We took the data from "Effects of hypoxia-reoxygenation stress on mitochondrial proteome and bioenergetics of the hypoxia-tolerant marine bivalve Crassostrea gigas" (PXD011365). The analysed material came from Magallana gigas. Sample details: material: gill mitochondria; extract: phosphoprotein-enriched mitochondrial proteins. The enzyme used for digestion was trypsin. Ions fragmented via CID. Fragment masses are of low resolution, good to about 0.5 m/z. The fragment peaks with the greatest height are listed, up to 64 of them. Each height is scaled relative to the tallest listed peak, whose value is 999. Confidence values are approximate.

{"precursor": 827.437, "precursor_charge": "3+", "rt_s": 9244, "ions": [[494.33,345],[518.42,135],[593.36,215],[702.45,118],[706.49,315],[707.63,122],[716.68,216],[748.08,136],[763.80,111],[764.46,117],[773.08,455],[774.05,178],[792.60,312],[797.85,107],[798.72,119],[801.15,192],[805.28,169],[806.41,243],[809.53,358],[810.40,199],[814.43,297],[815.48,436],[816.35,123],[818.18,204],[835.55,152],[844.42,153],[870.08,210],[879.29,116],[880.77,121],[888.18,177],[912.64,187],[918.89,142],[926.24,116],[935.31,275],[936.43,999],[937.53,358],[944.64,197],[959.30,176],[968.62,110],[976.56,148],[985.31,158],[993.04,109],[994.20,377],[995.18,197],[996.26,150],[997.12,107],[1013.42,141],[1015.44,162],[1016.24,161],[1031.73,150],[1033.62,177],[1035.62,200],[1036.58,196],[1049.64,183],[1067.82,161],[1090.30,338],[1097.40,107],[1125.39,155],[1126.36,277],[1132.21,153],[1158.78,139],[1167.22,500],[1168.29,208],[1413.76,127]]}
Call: ETGYIRPLTLDGDITEIVFEAK - almost certain
Mods: none
Molecular formula: C112H178N26O37
Monoisotopic mass: 2479.2846 Da
Share of listed intensity explained: 42%
Measured neutral mass: 2479.289 Da
Ion assignments: 936.43 = y8+, 1167.22 = y21-H2O++ or b21++, 773.08 = b14++, 994.20 = b18++, 937.53 = y8+ M+1, 494.33 = y4+, 706.49 = y6+, 716.68 = b13++ or y13-H2O++, 593.36 = y5+, 944.64 = b17++, 1049.64 = y9+, 888.18 = b16++, 959.30 = y17++, 1067.82 = b19++, 1132.21 = b20++, 835.55 = y7+, 1031.73 = b9+ or y9-H2O+, 1158.78 = b21-H2O++, 707.63 = y6+ M+1, 702.45 = b6-H2O+, 1097.40 = y19++